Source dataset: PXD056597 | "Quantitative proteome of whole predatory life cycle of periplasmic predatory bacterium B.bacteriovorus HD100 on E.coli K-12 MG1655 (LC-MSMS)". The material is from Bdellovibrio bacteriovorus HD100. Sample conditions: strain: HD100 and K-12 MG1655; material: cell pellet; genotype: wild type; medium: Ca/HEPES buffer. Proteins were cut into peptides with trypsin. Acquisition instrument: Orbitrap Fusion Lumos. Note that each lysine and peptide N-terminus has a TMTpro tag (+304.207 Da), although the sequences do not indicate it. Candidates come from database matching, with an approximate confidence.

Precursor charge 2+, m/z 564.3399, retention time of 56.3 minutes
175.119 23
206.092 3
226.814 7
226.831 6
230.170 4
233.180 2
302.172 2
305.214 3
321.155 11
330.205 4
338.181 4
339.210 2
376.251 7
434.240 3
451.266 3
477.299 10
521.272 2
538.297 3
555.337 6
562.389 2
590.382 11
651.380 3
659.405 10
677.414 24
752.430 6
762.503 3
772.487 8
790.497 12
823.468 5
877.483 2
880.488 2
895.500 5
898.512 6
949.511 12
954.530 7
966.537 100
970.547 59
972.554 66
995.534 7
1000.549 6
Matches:
- ATISLYR, 0.99
Chemical formula: C45[13C]7H87N11[15N]2O14; Calculated mass: 1126.6671 Da; Error: -1.6 ppm; Intensity explained: 34%; Source protein: Putative Mg chelatase (Bd2797, Q6MJI0); Observed mass: 1126.665 Da
Interpreted peaks:
  677.41 b4
  175.12 y1
  790.50 b5
  321.16 y2-NH3
  590.38 b3
  659.41 b4-H2O
  477.30 b2
  772.49 b5-H2O
  376.25 b1
  752.43 y6
  555.34 prec-H2O++
  338.18 y2
  762.50 a5
  538.30 y4
  434.24 y3-NH3
  651.38 y5
  451.27 y3
  305.21 intact tag
  302.17 int TIS
  562.39 a3
  521.27 y4-NH3